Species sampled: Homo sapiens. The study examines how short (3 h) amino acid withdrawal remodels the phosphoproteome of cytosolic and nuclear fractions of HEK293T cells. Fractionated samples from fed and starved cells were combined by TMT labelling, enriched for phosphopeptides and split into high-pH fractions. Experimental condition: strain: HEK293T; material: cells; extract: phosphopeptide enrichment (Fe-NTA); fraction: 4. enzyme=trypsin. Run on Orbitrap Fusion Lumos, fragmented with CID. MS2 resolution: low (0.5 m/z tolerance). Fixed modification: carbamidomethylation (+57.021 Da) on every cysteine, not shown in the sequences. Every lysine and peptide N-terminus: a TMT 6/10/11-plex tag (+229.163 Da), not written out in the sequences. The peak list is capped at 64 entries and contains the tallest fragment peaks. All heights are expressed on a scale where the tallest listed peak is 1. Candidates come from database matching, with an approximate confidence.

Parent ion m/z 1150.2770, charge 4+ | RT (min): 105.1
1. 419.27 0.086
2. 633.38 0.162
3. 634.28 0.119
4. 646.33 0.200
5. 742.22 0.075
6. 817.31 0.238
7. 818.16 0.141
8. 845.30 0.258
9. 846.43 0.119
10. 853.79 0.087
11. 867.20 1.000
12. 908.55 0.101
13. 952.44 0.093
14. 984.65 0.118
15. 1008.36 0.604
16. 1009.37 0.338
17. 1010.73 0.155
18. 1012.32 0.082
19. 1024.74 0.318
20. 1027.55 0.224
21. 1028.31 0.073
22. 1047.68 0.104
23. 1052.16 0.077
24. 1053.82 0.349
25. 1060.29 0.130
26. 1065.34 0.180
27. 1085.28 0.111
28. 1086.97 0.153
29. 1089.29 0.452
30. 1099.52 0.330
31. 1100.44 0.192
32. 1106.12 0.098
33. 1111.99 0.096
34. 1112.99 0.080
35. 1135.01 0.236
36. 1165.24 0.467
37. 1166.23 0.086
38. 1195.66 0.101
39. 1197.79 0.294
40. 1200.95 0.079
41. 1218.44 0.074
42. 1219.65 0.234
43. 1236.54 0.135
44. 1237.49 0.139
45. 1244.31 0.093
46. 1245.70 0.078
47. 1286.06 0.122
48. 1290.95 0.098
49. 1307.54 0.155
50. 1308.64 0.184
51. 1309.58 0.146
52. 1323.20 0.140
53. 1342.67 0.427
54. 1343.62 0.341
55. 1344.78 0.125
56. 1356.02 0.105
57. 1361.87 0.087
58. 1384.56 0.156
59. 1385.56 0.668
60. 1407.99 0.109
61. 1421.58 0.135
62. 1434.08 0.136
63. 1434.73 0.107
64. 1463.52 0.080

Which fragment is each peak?
y3 at 419.27; y5 at 633.38; y7 at 845.30; y8 at 1008.36; y10 at 1236.54; y11 at 1307.54; y15²⁺ at 908.55; y23²⁺ at 1385.56; b4 at 646.33; b9 at 1099.52; b12 at 1342.67; b15²⁺ at 817.31; b16²⁺ at 867.20; b19²⁺ at 1024.74; b24²⁺ at 1308.64; b28³⁺ at 1060.29; b32³⁺ at 1197.79; b13-H2O at 1421.58; b32-H3PO4³⁺ at 1165.24; b8 or b27-H3PO4³⁺ at 984.65; y27³⁺ or y28-H3PO4³⁺ at 1053.82; y24²⁺ or y25-H3PO4²⁺ at 1434.08; y7 13C at 846.43; y8 13C at 1009.37; b9 13C at 1100.44; b12 13C at 1343.62

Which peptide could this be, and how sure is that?
SAEEPGALDGGEPHGVPAFPDEVQS[Phospho]EHELALDYPDVDIMR (0.99)

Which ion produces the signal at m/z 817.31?
m/z 817.31 is labelled b15²⁺, which refers to the first 15 residues (SAEEPGALDGGEPHG), charge 2+.

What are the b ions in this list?
b4, b9, b12, b15, b16, b19, b24, b28 and b32.

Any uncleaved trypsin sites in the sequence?
No missed sites.